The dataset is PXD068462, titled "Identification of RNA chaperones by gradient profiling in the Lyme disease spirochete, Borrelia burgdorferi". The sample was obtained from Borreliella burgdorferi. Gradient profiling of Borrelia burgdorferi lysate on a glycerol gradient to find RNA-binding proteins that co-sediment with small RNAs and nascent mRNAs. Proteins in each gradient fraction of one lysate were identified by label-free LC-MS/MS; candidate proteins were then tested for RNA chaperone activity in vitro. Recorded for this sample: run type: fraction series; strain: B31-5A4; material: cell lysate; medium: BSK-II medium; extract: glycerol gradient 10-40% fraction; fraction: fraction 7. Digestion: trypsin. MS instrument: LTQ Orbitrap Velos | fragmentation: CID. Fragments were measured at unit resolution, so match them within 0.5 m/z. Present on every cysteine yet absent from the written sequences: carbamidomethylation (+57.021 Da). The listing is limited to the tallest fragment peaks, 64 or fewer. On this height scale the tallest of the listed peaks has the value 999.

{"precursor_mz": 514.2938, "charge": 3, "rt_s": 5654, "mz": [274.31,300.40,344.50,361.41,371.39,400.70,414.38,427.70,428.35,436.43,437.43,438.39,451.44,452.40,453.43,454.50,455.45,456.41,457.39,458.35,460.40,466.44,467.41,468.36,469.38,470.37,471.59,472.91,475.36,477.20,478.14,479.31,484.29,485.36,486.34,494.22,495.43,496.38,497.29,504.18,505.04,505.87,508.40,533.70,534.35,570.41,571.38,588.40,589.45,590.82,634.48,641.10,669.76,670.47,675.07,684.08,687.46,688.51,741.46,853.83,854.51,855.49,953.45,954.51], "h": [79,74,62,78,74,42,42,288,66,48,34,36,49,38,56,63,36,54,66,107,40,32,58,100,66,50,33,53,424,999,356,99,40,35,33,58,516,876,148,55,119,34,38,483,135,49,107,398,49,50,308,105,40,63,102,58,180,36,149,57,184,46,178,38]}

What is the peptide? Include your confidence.
IEGDALAALVLNSVR
Confidence: 0.99
Not ruled out: n/a

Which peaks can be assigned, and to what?
- y2, 274.31
- y3, 361.41
- y8++, 436.43
- y4-NH3 or a5, 458.35
- b10-H2O++ or b5-H2O, 468.36
- y4, 475.36
- b10++, 477.20
- b11++, 533.70
- y5-H2O, 570.41
- y5-NH3 or a6, 571.38
- y5, 588.40
- y5 13C, 589.45
- b13++, 634.48
- y13-H2O++, 641.10
- b14-H2O++, 675.07
- y6, 687.46
- y6 13C, 688.51
- b8, 741.46
- b9, 854.51
- b9 13C, 855.49
- b10, 953.45
- b10 13C, 954.51